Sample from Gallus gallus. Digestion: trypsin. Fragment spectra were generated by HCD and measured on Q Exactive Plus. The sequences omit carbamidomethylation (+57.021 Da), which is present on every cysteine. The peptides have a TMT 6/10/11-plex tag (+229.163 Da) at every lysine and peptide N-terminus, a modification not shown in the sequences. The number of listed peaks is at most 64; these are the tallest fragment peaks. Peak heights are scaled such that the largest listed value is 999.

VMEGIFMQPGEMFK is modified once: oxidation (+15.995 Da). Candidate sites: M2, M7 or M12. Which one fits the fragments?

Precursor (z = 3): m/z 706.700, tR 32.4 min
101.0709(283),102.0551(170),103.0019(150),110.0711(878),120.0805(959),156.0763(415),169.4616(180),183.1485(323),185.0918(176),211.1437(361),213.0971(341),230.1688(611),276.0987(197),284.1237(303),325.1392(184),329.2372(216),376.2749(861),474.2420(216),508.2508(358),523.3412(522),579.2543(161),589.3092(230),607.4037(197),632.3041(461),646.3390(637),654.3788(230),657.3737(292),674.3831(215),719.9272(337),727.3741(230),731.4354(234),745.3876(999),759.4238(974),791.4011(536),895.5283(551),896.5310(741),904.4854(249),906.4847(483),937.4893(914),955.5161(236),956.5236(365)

The site is M7, and the peptide is written VMEGIFM(+15.99)QPGEMFK. Compatible with b4 at 646.3390, b5 at 759.4238 and b6 at 906.4847: M7. Not compatible: M2. M7 fits y3 at 654.3788 and y6 at 937.4893; the alternative, M12, fails to.

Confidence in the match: 0.99
Fragment ions: 101.07 -> immonium Q | 102.06 -> immonium E | 120.08 -> immonium F | 230.17 -> intact tag | 284.12 -> int. PGE | 329.24 -> b1 | 376.27 -> y1 | 523.34 -> y2 | 589.31 -> b3 | 646.34 -> b4 | 654.38 -> y3 | 759.42 -> b5 | 906.48 -> b6 | 937.49 -> y6